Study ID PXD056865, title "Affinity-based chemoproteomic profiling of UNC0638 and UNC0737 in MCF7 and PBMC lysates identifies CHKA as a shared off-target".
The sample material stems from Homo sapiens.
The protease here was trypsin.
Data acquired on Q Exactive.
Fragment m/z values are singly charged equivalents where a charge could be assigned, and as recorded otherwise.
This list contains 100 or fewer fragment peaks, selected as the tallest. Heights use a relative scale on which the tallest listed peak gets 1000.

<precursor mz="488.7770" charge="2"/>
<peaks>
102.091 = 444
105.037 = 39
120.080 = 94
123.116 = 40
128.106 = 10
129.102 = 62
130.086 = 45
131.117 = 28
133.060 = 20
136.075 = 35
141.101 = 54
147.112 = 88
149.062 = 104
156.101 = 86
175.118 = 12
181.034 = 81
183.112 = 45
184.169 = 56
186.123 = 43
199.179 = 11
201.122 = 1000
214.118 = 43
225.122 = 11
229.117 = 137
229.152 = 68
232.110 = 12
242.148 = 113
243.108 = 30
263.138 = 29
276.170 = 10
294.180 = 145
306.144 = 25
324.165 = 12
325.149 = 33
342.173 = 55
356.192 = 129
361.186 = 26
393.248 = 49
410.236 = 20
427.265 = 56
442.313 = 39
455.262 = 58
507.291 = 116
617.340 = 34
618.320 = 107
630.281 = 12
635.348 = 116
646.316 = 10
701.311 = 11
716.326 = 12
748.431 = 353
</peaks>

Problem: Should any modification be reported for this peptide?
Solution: None.

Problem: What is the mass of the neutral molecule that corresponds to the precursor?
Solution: 975.539 Da. Working: subtract the proton mass 1.00728 from the m/z, then multiply by 2.

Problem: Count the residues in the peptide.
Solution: A total of 8 residues.

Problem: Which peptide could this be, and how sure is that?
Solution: DILQNVFK (high)

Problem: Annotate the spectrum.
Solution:
120.080,imm F
129.102,y1-H2O
130.086,y1-NH3
147.112,y1
186.123,internal-NV-CO
201.122,a2
214.118,internal-NV
229.117,b2
242.148,internal-LQ
243.108,internal-QN
276.170,y2-H2O
294.180,y2
342.173,internal-QNV
356.192,internal-LQN
361.186,internal-NVF
393.248,y3
455.262,internal-LQNV
507.291,y4
618.320,y5-NH3
635.348,y5
748.431,y6